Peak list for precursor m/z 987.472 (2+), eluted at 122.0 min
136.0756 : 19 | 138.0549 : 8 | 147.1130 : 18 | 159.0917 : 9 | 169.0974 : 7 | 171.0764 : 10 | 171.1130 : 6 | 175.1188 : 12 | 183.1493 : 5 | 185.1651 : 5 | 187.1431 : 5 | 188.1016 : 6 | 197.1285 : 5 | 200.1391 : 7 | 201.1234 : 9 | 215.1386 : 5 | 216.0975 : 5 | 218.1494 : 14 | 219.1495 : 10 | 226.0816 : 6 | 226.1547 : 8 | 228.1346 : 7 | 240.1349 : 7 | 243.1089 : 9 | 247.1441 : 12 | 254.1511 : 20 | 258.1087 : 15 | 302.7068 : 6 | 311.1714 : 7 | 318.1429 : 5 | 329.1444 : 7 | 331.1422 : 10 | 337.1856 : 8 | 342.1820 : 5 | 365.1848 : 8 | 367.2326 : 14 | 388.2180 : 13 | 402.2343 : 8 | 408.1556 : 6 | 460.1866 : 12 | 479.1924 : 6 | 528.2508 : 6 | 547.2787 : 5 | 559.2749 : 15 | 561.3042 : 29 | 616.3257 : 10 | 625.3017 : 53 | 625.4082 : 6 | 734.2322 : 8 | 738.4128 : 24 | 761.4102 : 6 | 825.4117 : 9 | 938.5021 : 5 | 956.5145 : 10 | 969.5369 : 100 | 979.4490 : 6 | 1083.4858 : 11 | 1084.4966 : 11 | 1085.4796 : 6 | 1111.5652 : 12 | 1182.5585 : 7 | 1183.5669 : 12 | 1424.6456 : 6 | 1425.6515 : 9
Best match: MAQEVYNEAISIPYM(+15.99)AK
Reliability: 99%
PTMs: oxidation on M15; Formula: C87H136N20O28S2; Calculated monoisotopic mass: 1972.9274 Da; Explained intensity: 30%; Cleavages seen: 9 of 16; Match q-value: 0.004; Protein match: AO13 ankyrin (unc-44, Q17343); Residues: 1326-1342
Peak annotations: immonium Y at 136.0756 | y1 at 147.1130 | y2-H2O at 200.1391 | y2-NH3 at 201.1234 | y2 at 218.1494 | internal-AQE at 329.1444 | b3 at 331.1422 | y3 at 365.1848 | internal-PYM(+15.99) at 408.1556 | b4 at 460.1866 | internal-PYM(+15.99)A at 479.1924 | y4 at 528.2508 | y5-CH4SO at 561.3042 | y5 at 625.3017 | y7 at 825.4117 | y8 at 938.5021

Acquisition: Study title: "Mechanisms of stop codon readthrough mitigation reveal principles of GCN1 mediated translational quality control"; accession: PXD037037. Organisms in this study: Caenorhabditis elegans and Homo sapiens. The protein sample was treated with trypsin for digestion. Instrument used: Q Exactive HF. Fragmentation used: HCD.